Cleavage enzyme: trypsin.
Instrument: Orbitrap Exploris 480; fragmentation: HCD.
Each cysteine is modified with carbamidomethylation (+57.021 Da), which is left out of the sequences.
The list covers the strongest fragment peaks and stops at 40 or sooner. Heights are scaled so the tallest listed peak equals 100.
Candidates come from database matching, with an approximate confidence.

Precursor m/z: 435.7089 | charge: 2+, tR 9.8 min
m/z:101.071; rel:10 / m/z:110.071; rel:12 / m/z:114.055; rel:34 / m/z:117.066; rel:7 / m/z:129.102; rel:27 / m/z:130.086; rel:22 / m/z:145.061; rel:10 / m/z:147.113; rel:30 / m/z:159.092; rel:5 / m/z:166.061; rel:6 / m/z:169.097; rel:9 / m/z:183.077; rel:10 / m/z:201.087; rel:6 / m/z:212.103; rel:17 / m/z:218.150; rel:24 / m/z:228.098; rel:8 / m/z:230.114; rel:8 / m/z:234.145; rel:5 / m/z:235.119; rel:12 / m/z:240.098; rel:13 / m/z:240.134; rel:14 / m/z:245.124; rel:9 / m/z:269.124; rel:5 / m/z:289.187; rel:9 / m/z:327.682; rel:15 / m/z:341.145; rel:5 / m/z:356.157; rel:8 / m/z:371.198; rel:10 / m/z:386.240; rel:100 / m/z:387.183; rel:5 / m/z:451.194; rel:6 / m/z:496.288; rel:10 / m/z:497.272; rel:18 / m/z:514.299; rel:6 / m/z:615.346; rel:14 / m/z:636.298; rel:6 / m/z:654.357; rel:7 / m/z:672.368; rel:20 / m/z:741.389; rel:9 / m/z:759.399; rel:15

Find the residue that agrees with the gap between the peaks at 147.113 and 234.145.
The match is serine (S): gap 87.032, residue mass 87.032.

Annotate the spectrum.
147.11	y(1)
234.15	y(2)
636.30	y(5)
387.18	y(6)^2
235.12	b(2)
451.19	b(4)
129.10	y(1)-H2O
130.09	y(1)-NH3
110.07	imm H
159.09	imm W

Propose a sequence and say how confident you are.
1. PHTDWSK: 0.99